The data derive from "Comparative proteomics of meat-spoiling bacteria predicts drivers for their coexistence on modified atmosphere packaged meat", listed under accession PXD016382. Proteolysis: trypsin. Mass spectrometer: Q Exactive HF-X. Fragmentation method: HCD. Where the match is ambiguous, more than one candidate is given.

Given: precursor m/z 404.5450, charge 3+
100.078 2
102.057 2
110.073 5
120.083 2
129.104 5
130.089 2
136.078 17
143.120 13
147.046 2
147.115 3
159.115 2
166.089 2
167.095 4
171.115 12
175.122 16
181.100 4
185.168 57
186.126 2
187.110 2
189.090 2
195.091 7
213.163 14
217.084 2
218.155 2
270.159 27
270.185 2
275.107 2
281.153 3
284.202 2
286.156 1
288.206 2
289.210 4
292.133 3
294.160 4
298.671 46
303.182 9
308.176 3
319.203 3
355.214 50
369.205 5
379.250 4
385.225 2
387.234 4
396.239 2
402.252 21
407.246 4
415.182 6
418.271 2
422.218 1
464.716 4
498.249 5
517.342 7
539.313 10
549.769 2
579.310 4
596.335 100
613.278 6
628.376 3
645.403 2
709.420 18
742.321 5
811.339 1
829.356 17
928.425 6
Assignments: 829.356 [y7], 175.122 [y1], 143.120 [a2], 171.115 [b2], 613.278 [y5], 928.425 [y8], 415.182 [y7(2+)], 110.073 [imm. H], 742.321 [y6], 498.249 [y4], 369.205 [y3], 464.716 [y8(2+)], 102.057 [imm. E], 549.769 [y10(2+)], 284.202 [b3], 811.339 [y7-H2O]
Sequence: IGIVSEDEGHR
ID confidence: 99%
Close rivals: -
Mods: none | Elemental formula: C50H82N16O19 | Monoisotopic mass: 1210.5942 Da | Mass error: +15.6 ppm | Intensity explained: 19%